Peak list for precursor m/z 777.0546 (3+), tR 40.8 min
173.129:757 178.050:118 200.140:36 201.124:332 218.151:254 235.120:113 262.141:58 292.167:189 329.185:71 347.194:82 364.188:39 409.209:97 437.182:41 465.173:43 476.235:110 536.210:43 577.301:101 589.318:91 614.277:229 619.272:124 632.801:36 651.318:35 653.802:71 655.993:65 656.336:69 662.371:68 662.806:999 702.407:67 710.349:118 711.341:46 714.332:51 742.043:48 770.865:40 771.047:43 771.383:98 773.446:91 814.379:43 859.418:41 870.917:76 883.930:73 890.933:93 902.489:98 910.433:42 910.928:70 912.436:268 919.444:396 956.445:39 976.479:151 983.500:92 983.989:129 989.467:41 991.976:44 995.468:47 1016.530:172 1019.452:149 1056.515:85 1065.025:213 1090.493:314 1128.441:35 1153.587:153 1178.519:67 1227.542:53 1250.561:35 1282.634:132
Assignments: 218.151 -> y2 +AK, 347.194 -> y3 +E, 476.235 -> y4 +E, 589.318 -> y5 +L, 702.407 -> y6 +L, 773.446 -> y7 +A, 902.489 -> y8 +E, 1016.530 -> y9 +N, 1153.587 -> y10 +H, 577.301 -> y10++, 1282.634 -> y11 +E, 890.933 -> y15++, 919.444 -> y16++ +G, 983.500 -> y17++ +K, 655.993 -> y17+++, 1065.025 -> y18++ +Y, 710.349 -> y18+++, 201.124 -> b2 +TV, 364.188 -> b3 +Y, 814.379 -> b14++, 870.917 -> b15++ +L, 991.976 -> b17++ +LE, 1056.515 -> b18++ +E, 200.140 -> y2-H2O, 329.185 -> y3-H2O, 910.433 -> y16-H2O++, 910.928 -> y16-NH3++, 173.129 -> a2, 771.047 -> precursor-H2O+++, 771.383 -> precursor-NH3+++, 292.167 -> int(YK)
Likeliest peptide: TVYKGPNC[Propionamide]IEHNEALLEEAK (medium, 70%)
Observed mass: 2328.142 Da

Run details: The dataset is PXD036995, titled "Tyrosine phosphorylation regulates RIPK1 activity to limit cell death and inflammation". Sample: Homo sapiens. Conditions of this sample: strain: HEK293T; material: cells; genotype: overexpression of Flag-tagged human RIPK1; treatment: anti-Flag pull-down of Flag-RIPK1; extract: anti-Flag immunoprecipitate, in-gel tryptic digest. Protease used: trypsin. The instrument was Orbitrap Fusion, and the fragmentation method was HCD.